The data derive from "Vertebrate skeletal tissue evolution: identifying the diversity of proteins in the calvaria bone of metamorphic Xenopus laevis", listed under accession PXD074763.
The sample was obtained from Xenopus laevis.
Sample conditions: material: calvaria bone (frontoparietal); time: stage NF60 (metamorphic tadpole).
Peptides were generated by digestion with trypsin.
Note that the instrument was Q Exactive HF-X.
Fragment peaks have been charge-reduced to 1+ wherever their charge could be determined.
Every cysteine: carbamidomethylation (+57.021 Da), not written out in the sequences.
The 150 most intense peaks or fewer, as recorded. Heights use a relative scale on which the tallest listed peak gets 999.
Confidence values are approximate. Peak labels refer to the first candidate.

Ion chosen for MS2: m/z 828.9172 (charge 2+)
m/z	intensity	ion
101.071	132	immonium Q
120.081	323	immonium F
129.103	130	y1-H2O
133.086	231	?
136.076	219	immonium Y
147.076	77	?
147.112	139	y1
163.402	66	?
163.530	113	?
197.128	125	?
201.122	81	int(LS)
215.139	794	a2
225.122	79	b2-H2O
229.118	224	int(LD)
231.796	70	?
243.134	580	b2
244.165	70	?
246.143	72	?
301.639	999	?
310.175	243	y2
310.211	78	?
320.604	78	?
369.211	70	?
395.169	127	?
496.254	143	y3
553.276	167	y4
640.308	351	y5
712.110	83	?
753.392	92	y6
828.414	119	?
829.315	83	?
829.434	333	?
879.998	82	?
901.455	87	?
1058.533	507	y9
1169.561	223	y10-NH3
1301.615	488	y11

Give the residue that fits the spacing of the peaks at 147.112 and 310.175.
Here the gap is 163.063, a match for tyrosine (Y) with its residue mass of 163.063.

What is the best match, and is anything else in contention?
ELLDQGTFLSGWYK
Conf.: high, 99%
Runners-up: none found

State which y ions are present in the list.
y1, y2, y3, y4, y5, y6, y9 and y11.

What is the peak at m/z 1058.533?
m/z 1058.533 represents y9, namely the last 9 residues (GTFLSGWYK), charge 1+.